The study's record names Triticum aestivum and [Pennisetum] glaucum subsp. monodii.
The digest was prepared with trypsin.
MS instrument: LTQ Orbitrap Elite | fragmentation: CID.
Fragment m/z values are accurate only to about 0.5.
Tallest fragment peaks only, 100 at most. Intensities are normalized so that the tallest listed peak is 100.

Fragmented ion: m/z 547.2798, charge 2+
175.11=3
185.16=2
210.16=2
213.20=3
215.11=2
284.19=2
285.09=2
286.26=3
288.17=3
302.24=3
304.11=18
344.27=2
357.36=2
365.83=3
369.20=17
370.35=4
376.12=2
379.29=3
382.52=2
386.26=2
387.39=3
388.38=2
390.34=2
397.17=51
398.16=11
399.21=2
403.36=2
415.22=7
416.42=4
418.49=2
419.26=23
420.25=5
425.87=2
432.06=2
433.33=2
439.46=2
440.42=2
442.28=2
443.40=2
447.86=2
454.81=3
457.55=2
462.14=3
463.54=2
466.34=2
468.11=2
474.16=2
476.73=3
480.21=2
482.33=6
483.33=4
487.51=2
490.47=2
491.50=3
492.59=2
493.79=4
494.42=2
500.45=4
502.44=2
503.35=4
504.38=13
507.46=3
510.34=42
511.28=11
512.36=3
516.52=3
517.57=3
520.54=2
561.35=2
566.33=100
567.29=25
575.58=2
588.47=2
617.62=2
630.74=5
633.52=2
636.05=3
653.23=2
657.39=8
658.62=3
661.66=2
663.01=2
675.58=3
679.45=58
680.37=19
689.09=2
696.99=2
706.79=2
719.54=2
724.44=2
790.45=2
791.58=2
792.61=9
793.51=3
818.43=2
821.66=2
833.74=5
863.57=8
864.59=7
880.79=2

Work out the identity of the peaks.
y1 +R 175.11, y2 +E 304.11, y3 +D 419.26, y4 +F 566.33, y5 +L 679.45, y6 +L 792.61, y7 +A 863.57, b3 +ETA 302.24, b4 +L 415.22, b6 +LF 675.58, b7 +D 790.45, y2-H2O 286.26, b2-H2O 213.20, b3-H2O 284.19, b5-H2O 510.34, b6-H2O 657.39, y6^2 or b4-H2O 397.17, y3 13C 420.25, b5-H2O 13C 511.28, y4 13C 567.29, y5 13C 680.37, y6 13C 793.51

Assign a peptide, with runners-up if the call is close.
{"ETALLFDER": "99%"}

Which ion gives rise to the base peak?
Assignment for m/z 566.33: y4, i.e. the last 4 residues (FDER), charge 1+.

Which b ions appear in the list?
b3, b4, b6 and b7.

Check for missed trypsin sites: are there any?
No missed cleavages.

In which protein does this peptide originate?
Aminopeptidase (CFC21_092465, A0A9R1LIL0, Triticum aestivum), residues 289 to 297 (shared; other genes: 1).